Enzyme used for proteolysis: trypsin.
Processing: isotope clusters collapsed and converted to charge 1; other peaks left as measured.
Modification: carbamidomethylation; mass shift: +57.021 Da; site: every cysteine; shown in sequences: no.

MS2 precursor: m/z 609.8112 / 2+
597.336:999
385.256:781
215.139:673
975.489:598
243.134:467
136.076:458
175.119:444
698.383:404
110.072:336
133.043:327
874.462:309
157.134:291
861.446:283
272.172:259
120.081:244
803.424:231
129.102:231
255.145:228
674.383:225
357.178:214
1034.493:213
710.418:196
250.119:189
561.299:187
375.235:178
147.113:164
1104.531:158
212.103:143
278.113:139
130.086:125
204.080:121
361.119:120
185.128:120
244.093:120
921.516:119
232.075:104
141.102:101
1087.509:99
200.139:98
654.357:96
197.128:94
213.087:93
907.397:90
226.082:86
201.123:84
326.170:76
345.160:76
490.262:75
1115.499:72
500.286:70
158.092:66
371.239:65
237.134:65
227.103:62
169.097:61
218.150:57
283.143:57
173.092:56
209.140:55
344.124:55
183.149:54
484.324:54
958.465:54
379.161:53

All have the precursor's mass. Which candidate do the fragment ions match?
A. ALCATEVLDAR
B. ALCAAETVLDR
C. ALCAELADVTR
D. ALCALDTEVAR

C; ALCAELADVTR. How many b and y ions does each candidate match? 6 for A, 6 for B, 10 for C and 6 for D.

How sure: 99%
Fragment annotation: 133.04 = imm(C(cam)), 157.13 = a2, 158.09 = y1-NH3, 175.12 = y1, 185.13 = b2, 345.16 = b3, 375.24 = y3, 490.26 = y4, 561.30 = y5, 674.38 = y6, 803.42 = y7, 874.46 = y8, 1034.49 = y9